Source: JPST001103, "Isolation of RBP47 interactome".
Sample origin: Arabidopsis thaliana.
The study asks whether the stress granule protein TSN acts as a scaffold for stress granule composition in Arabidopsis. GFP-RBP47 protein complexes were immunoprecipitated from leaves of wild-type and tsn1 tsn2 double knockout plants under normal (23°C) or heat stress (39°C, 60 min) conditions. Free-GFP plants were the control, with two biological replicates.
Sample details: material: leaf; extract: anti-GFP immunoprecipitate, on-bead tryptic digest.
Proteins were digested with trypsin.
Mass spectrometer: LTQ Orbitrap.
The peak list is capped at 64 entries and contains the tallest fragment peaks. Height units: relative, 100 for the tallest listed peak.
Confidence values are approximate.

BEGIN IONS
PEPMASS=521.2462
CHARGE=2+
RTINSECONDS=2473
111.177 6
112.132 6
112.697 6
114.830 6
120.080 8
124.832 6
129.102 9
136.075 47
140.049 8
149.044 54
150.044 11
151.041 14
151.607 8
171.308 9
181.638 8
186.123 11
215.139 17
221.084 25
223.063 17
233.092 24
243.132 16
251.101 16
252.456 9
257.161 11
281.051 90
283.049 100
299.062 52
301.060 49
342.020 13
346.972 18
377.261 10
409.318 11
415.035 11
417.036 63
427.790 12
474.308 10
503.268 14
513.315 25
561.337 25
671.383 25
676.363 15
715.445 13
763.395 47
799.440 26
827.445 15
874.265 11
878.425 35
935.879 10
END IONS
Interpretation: YDSDSSLVR [99%]
Calculated monoisotopic mass: 1040.4775 Da
Precursor mass error: +0.4 ppm
Bond coverage: 5 of 8
Order not shown by the fragments: S6-R9
Annotated peaks:
imm Y 136.075
a2 251.101
y2-NH3 257.161
y4 474.308
y5 561.337
y6 676.363
y7 763.395
y8 878.425